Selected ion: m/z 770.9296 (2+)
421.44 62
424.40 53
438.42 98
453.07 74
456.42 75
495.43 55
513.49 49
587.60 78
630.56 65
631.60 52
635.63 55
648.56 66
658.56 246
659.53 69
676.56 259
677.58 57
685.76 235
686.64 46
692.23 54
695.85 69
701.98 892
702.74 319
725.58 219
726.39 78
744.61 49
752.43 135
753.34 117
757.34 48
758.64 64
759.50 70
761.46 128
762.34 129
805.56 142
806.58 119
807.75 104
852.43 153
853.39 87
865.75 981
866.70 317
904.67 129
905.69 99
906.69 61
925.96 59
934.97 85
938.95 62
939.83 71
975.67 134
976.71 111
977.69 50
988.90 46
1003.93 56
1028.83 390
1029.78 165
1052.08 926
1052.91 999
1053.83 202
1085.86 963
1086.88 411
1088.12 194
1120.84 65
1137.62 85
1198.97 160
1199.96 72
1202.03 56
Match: ASIALGYPTFVFVR, probability 99%
Mods: none | Calculated mass: 1539.8449 Da
Ions assigned: y7 865.75; y9 1085.86; y9 13C 1086.88; y8 1028.83; y7 13C 866.70; b7 676.56; b7-H2O 658.56; y8 13C 1029.78; y10 1198.97; precursor-H2O 2+ 762.34; b5-H2O 438.42; b5 456.42; y10 13C 1199.96; b7-H2O 13C 659.53; a7 648.56; b11 1120.84; y3 421.44; b7 13C 677.58; b6-H2O 495.43; y11 2+ 635.63; y12 2+ 692.23; b6 513.49

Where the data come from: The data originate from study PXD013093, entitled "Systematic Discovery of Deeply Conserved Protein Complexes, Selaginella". The sample comes from Selaginella moellendorffii. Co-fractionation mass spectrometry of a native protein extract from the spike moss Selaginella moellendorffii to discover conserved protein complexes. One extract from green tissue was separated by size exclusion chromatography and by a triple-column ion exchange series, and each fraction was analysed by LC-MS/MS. Sample details: run type: fraction series; material: green tissue; extract: native protein extract, size exclusion chromatography; fraction: SEC fraction 23. Proteolytic enzyme: trypsin. Source instrument: Orbitrap Fusion Lumos. The fragment scans are low resolution (about ±0.5 m/z).